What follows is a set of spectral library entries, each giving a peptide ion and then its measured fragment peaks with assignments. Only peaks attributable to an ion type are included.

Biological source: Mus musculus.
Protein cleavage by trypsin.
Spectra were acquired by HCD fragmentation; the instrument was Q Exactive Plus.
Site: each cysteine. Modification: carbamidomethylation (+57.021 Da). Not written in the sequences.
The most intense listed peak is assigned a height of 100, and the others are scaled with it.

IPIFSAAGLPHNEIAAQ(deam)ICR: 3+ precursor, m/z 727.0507
175.119 = 25 y1
183.149 = 77 a2
211.144 = 57 b2
233.164 = 8 int IF-CO
235.120 = 15 int PH
246.126 = 16 int IC-CO
261.159 = 8 int IF
274.121 = 7 int IC
324.227 = 8 b3
358.212 = 13 int PIF
403.162 = 8 int Q(deam)IC
445.244 = 7 int PIFS
478.203 = 8 int PHNE
606.792 = 15 y10²⁺
648.310 = 14 y5
655.318 = 59 y11²⁺
719.351 = 23 y6
731.367 = 30 y13-H2O²⁺
740.370 = 9 y13²⁺
757.424 = 7 b8
775.890 = 14 y14²⁺
832.436 = 24 y7
854.924 = 24 y16²⁺
919.462 = 9 y17-H2O²⁺
928.456 = 39 y17²⁺
961.477 = 20 y8
985.000 = 9 y18²⁺
1075.521 = 40 y9
1212.578 = 14 y10
1309.630 = 100 y11
How sure: good

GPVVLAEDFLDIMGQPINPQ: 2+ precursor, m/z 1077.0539
155.081 = 5 b2
169.133 = 5 int PV-CO
183.148 = 15 int PI-CO
185.128 = 5 int LA
185.164 = 3 int VL-CO
197.127 = 7 int PV
201.122 = 7 int LD-CO
211.144 = 11 int PI
212.102 = 5 int NP
213.158 = 5 int VL
226.118 = 5 y2-H2O
227.101 = 7 y2-NH3
228.133 = 6 int IN
229.118 = 5 int LD
244.128 = 100 y2
254.149 = 6 b3
296.196 = 4 int PVV
325.186 = 33 int PIN
325.223 = 4 a4
339.203 = 5 int QPI
340.161 = 3 y3-H2O
341.144 = 6 y3-NH3
353.218 = 5 b4
358.172 = 19 y3
466.304 = 4 b5
537.337 = 5 b6
568.307 = 24 y5
666.382 = 3 b7
928.481 = 6 b9
1023.535 = 5 b10-H2O
1041.555 = 6 b10
1156.591 = 11 b11
1269.660 = 7 b12
1585.800 = 5 b15
How sure: firm